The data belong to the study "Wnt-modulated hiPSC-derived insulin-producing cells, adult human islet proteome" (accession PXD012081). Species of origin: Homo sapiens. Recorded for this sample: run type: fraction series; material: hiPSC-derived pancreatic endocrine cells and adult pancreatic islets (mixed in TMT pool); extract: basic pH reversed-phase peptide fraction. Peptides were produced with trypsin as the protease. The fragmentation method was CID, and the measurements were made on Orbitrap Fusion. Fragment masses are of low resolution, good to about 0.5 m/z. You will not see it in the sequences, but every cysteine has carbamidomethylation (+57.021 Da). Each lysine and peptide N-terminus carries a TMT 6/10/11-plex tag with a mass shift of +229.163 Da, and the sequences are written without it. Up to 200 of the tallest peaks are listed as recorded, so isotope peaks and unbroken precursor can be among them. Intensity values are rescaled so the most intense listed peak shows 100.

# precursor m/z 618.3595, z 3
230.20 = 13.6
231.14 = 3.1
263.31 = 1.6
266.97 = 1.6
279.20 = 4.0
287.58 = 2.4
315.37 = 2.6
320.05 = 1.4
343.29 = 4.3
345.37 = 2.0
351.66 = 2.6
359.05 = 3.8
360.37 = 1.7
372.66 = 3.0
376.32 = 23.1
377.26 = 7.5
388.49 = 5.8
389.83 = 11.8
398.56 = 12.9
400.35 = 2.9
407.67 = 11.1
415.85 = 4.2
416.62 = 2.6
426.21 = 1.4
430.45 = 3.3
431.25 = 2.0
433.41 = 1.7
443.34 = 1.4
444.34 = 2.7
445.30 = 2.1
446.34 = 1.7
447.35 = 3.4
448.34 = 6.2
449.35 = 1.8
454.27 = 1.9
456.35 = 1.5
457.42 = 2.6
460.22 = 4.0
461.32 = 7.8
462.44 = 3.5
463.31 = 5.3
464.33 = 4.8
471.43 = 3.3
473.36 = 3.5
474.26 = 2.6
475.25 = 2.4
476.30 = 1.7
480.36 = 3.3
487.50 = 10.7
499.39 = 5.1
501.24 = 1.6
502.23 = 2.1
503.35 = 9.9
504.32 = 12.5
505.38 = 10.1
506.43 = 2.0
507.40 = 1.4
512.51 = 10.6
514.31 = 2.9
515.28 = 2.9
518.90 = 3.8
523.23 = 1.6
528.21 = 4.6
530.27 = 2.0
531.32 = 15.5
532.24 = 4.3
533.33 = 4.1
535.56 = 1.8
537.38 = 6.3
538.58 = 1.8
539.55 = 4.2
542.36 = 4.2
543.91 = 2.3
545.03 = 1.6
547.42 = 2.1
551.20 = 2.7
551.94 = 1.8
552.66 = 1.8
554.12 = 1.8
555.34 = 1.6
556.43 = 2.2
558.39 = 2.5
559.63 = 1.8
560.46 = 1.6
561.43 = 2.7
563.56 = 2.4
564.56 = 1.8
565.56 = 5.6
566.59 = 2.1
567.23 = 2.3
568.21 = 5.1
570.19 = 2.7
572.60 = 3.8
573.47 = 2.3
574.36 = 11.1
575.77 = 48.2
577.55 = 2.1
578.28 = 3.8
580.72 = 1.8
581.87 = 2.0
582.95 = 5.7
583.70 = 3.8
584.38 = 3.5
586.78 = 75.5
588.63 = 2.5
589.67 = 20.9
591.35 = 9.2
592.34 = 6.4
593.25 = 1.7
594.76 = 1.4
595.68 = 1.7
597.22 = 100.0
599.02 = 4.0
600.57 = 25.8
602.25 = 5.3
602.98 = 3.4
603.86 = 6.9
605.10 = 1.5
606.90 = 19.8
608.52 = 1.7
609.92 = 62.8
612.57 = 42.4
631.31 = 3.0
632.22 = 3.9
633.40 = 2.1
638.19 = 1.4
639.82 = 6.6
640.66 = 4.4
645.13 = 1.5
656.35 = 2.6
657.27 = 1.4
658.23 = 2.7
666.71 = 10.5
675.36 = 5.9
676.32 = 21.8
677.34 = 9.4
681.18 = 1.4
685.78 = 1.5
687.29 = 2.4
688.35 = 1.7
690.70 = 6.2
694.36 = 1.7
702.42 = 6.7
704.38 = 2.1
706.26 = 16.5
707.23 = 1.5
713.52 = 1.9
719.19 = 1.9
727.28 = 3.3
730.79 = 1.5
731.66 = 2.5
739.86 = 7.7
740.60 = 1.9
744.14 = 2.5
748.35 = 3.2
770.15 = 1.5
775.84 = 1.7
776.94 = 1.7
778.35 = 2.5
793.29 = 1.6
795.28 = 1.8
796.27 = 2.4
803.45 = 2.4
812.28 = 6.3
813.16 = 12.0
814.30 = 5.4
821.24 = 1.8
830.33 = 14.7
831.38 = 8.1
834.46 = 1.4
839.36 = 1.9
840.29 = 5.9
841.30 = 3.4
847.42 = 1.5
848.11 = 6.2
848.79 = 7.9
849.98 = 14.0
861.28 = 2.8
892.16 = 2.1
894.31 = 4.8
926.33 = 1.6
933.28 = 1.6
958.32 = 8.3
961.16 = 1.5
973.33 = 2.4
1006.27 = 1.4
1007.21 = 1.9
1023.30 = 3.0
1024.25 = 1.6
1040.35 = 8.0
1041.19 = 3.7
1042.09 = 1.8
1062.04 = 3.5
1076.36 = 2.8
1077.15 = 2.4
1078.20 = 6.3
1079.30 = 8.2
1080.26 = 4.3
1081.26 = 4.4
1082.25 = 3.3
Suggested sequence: SSVAQQPLHTAQK 99%
PTMs: only the fixed ones; Elemental formula: C75[13C]8H139N21[15N]2O24; Calculated mass: 1852.0572 Da; Source protein: Glutamyl-tRNA(Gln) amidotransferase subunit B, mitochondrial (GATB, O75879); Protein's organism: Homo sapiens; Termini: one end was not made by the enzyme; Residues the ladder does not order: S1-V3, P7-H9, T10-A11
Ions assigned: 376.32 (y1+), 377.26 (y1+ isotope), 503.35 (b3+), 504.32 (y2+), 512.51 (y7++), 574.36 (b4+), 589.67 (b9++), 612.57 (p-H2O+++), 676.32 (y4+), 677.34 (y4+ isotope), 702.42 (b5+), 830.33 (b6+), 831.38 (b6+ isotope)